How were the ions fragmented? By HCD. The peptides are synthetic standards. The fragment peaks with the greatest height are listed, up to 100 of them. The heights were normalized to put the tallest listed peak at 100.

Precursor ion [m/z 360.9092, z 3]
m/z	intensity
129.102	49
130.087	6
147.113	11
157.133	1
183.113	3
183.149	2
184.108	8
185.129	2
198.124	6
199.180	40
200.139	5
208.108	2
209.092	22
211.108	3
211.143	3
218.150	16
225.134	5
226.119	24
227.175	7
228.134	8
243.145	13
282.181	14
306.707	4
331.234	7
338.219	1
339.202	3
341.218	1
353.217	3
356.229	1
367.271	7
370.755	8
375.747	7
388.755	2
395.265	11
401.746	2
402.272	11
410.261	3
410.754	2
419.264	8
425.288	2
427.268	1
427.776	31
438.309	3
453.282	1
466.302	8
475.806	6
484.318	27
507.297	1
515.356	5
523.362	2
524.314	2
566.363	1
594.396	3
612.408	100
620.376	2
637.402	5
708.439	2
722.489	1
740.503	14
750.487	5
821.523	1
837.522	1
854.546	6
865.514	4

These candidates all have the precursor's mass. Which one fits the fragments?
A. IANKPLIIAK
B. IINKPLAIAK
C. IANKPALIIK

B.

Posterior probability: 0.99
Identified fragments:
mz,ion
129.102,y1-H2O
130.087,y1-NH3
147.113,y1
157.133,internal LA-CO
183.149,internal PL-CO
185.129,internal LA
199.180,a2
200.139,y2-H2O
211.143,internal PL
218.150,y2
227.175,b2
228.134,internal IN
243.145,internal NK
282.181,internal PLA
306.707,y6 2+
331.234,y3
341.218,b3
356.229,internal INK
370.755,y7 2+
375.747,b7 2+
395.265,internal PLAI
402.272,y4
419.264,y8-NH3 2+
427.776,y8 2+
453.282,internal INKP
466.302,internal PLAIA
475.806,y9-NH3 2+
484.318,y9 2+
515.356,y5
566.363,b5
612.408,y6
722.489,a7
740.503,y7
750.487,b7
837.522,y8-NH3
854.546,y8